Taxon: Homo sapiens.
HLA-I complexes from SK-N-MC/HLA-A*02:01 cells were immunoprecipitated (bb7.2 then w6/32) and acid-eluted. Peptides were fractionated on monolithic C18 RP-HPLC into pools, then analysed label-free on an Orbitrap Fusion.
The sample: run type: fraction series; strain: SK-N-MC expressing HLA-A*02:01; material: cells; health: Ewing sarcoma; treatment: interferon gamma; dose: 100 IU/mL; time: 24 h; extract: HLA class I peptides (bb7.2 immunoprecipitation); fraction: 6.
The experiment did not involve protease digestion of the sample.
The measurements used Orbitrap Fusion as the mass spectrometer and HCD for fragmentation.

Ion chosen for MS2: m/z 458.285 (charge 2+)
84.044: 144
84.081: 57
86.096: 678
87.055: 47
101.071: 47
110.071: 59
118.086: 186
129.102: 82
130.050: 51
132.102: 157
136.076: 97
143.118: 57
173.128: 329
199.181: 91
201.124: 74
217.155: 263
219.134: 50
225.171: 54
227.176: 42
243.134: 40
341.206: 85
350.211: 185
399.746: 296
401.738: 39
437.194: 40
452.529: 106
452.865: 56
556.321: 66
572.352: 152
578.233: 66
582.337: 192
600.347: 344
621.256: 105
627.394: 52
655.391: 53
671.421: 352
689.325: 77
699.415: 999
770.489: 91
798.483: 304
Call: RLAASTVVV (highly likely, 90%)
Mods: none
Precursor neutral mass: 914.555 Da
Residues the ladder does not order: R1-T6
Ion assignments:
* 699.42 = b7
* 86.10 = L/I immonium
* 671.42 = a7
* 600.35 = b6
* 173.13 = internal-TV-CO
* 798.48 = b8
* 399.75 = b8^2
* 217.16 = y2
* 582.34 = b6-H2O
* 118.09 = y1
* 350.21 = b7^2
* 572.35 = a6
* 770.49 = a8
* 341.21 = b7-H2O^2
* 201.12 = internal-TV